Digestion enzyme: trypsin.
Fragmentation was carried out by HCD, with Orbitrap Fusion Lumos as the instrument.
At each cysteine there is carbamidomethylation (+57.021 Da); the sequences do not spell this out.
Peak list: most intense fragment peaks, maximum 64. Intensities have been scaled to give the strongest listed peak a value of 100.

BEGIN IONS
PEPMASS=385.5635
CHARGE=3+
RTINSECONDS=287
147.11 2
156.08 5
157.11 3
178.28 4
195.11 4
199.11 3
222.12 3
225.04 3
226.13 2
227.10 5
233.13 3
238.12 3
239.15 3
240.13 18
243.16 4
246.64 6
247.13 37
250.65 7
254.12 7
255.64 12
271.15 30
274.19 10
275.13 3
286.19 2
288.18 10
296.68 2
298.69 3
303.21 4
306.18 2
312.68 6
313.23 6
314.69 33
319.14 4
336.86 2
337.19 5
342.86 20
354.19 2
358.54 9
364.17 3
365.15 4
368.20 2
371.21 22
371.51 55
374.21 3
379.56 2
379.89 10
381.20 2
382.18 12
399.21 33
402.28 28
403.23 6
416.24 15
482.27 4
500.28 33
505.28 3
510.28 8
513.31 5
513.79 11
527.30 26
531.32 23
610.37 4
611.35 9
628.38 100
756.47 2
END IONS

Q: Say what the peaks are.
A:
y1 +K: 147.11
y2 +R: 303.21
y3 +V: 402.28
y4 +E: 531.32
y5 +P: 628.38
y5^2: 314.69
y6 +K: 756.47
b2 +RN: 271.15
b3 +Q: 399.21
b4 +K: 527.30
b5^2 +P: 312.68
y2-17: 286.19
y4-18: 513.31
y5-18: 610.37
y5-17: 611.35
y5-17^2: 306.18
b2-17: 254.12
b3-18: 381.20
b3-17: 382.18
b4-17: 510.28
b4-17^2: 255.64
b6-18^2: 368.20
a2: 243.16
a3: 371.21
precursor-18^3: 379.56
precursor-17^3: 379.89
int. PE-28: 199.11
int. PE: 227.10
int. PEVR: 482.27

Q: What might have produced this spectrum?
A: RNQKPEVRK
Confidence: 99%
Not ruled out: none

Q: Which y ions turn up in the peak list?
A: y1, y2, y3, y4, y5 and y6.

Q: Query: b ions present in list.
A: b2, b3, b4 and b5.